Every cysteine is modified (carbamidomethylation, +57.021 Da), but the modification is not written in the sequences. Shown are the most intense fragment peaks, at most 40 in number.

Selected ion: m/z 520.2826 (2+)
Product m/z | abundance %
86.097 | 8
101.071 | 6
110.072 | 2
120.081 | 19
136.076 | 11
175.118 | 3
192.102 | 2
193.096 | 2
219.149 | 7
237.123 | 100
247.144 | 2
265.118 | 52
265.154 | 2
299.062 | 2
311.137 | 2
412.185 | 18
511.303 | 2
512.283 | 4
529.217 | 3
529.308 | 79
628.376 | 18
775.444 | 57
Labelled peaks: a2 at 237.12, y5 at 529.31, y7 at 775.44, b2 at 265.12, Imm-F at 120.08, y6 at 628.38, b3 at 412.19, Imm-Y at 136.08, Imm-L/I at 86.10, internal-FV-CO at 219.15, y5-NH3 at 512.28, y1 at 175.12, internal-YF at 311.14, y5^2 at 265.15, internal-FV at 247.14, y5-H2O at 511.30
Putative peptide: TYFVPSLGR
Confidence: 99%
PTMs: none | Monoisotopic mass: 1038.5498 Da | Error: +0.8 ppm | Intensity explained: 96% | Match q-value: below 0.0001 | Measured neutral mass: 1038.551 Da

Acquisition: In terms of species, the sample is from Microbacterium sp. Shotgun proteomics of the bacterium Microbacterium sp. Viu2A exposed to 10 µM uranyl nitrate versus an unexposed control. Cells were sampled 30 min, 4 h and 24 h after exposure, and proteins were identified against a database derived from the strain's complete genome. Experimental condition: strain: Viu2A. The proteins were cleaved with trypsin. Measured on Q Exactive HF.